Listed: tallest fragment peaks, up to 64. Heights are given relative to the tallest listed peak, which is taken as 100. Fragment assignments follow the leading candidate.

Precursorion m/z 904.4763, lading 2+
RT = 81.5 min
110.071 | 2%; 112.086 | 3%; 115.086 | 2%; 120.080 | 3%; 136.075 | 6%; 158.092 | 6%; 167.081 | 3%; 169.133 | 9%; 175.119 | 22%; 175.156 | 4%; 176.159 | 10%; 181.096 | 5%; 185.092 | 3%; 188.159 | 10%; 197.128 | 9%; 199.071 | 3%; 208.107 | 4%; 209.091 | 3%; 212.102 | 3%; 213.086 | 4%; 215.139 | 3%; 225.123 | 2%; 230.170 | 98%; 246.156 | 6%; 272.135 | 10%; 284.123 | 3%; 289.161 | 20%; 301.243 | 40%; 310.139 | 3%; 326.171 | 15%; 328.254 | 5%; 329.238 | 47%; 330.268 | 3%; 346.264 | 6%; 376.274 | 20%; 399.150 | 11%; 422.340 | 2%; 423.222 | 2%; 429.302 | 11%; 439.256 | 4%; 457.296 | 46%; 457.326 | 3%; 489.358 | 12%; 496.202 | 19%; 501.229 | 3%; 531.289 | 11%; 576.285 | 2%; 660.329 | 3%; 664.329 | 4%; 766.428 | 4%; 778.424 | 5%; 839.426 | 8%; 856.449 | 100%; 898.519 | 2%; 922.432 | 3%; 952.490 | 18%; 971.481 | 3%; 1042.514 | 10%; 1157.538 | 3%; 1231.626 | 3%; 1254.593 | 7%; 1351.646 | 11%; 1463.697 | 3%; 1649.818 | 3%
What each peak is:
mz,ion
175.119,y1
289.161,y2
531.289,y4
660.329,y5
856.449,y7
971.481,y8
1042.514,y9
1157.538,y10
1254.593,y11
1351.646,y12
329.238,b1
457.296,b2
766.428,b5
952.490,b7
158.092,y1-NH3
272.135,y2-NH3
839.426,y7-NH3
301.243,a1
429.302,a2
169.133,internal PV-CO
185.092,internal PD-CO
197.128,internal PV
213.086,internal PD
284.123,internal PDA
310.139,internal PPD
326.171,internal PVE
399.150,internal PDAD
439.256,internal PVEI
496.202,internal PPDAD
112.086,immonium R-NH3
230.170,cleaved tag
Assignment: [+229.1629]-VQPPDADPVEIENR [confident, 99%]
Mods: a TMT 6/10/11-plex tag on the N-terminus
Chemical formula: C75[13C]4H127N20[15N]O27
Intensity explained: 79%
Bond coverage: 11 of 13
Source protein: DNA-directed RNA polymerase III subunit RPC6 (POLR3F, Q9H1D9)
Protein's organism: Homo sapiens

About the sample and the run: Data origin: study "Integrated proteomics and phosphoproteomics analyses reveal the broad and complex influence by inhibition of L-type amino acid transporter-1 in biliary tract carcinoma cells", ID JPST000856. In terms of species, the sample is from Homo sapiens. Digest: trypsin. Source instrument: Q Exactive.